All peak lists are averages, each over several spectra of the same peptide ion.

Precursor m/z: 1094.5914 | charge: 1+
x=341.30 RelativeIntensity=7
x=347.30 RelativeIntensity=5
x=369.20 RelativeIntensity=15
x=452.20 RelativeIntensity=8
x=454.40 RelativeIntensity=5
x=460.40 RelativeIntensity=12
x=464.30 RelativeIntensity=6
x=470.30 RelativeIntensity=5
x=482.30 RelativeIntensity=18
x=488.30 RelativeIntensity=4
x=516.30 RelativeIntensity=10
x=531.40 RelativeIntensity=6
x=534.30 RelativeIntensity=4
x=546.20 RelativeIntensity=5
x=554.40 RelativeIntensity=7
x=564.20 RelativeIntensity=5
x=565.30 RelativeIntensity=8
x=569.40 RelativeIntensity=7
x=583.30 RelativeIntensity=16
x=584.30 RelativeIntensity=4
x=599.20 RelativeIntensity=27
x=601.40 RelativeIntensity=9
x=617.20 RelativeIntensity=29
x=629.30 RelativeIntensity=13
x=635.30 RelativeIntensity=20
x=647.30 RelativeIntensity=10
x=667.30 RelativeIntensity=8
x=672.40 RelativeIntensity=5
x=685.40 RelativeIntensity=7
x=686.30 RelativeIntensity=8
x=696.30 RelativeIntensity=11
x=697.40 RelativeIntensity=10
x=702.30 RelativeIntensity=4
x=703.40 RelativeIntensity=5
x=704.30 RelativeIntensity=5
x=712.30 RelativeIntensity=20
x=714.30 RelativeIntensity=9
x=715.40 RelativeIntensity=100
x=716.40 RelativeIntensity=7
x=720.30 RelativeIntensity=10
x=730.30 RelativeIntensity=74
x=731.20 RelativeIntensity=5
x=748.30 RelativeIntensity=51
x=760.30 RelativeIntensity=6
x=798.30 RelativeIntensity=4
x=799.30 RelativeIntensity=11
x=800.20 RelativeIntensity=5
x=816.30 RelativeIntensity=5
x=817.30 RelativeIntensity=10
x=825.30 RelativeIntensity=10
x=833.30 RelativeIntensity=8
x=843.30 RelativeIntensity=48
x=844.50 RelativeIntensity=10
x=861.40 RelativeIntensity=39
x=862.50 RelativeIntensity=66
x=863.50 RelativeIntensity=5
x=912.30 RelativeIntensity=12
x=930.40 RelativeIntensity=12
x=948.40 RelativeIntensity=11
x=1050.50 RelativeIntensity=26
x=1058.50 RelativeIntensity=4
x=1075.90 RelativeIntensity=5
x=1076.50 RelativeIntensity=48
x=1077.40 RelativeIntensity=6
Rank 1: TMFPSAIISK
Confidence: 99%
PTMs: none; Intensity explained: 55%; Cleavages seen: 6 of 9; Residues the ladder does not order: T1-M2, P4-A6
Annotated peaks: 546.20 is b5-H2O, 617.20 is b6-H2O, 635.30 is b6, 715.40 is y7, 716.40 is y7 13C, 720.30 is a7, 730.30 is b7-H2O, 731.20 is b7-H2O 13C, 748.30 is b7, 843.30 is b8-H2O, 861.40 is b8, 862.50 is y8, 863.50 is y8 13C, 930.40 is b9-H2O, 948.40 is b9, 1076.50 is parent-H2O

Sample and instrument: Source species: Gallus gallus. Peptides were fragmented with CID. Fragments were measured at unit resolution, so match them within 0.5 m/z.